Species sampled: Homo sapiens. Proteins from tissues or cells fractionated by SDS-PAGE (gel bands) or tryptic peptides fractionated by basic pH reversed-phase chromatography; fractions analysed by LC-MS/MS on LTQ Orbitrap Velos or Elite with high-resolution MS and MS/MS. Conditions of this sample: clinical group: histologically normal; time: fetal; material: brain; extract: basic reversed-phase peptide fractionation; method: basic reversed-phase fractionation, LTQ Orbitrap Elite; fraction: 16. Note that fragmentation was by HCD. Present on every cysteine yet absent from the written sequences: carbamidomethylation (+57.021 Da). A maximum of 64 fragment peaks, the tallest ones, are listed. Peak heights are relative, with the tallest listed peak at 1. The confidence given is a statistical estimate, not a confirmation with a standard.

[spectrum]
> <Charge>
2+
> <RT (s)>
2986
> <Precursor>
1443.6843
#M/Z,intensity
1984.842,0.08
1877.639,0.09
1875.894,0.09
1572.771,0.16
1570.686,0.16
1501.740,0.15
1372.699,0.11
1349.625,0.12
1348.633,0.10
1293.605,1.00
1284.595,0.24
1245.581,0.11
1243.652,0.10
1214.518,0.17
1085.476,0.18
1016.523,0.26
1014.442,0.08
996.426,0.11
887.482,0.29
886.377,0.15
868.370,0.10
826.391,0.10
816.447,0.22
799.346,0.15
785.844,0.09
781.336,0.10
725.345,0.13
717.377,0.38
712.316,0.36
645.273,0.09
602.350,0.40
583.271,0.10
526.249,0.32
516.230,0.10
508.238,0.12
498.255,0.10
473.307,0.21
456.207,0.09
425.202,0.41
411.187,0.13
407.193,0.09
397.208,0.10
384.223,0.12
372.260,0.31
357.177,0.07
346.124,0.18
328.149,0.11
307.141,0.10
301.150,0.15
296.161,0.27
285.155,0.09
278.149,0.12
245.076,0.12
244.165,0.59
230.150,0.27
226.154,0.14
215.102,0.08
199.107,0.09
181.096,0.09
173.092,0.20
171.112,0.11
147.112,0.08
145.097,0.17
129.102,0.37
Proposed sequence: TAQPPTETGESSQAEENIEAVDETKPK [confident, 99%]
PTMs: none
Calculated mass: 2885.3414 Da
Error: +4.4 ppm
Cleavages seen: 17 of 26
From protein: Neuromodulin (GAP43, P17677)
Measured neutral mass: 2885.354 Da
Residues whose order the peaks leave open: T1-A2, P4-E7, G9-Q13, N17-I18
Annotated peaks: y24++ 1293.605, y2 244.165, int PPTE 425.202, y5 602.350, y6 717.377, y1-H2O 129.102, int PPTET 526.249, y3 372.260, y8 887.482, int PPT 296.161, int TK 230.150, y9 1016.523, y24-H2O++ 1284.595, y7 816.447, y4 473.307, b2 173.092, int DET 346.124, a2 145.097, y14 1572.771, b3 301.150, y13 1501.740, y2-H2O 226.154, b7 725.345, int PPT-H2O 278.149, int DE 245.076, int AV 171.112, y12 1372.699, int PTE 328.149, y11 1243.652, int PPTETG 583.271, y25-H2O++ 1348.633, b8 826.391, int PT-H2O 181.096, int PT 199.107, y1 147.112, int VD 215.102, int ENI 357.177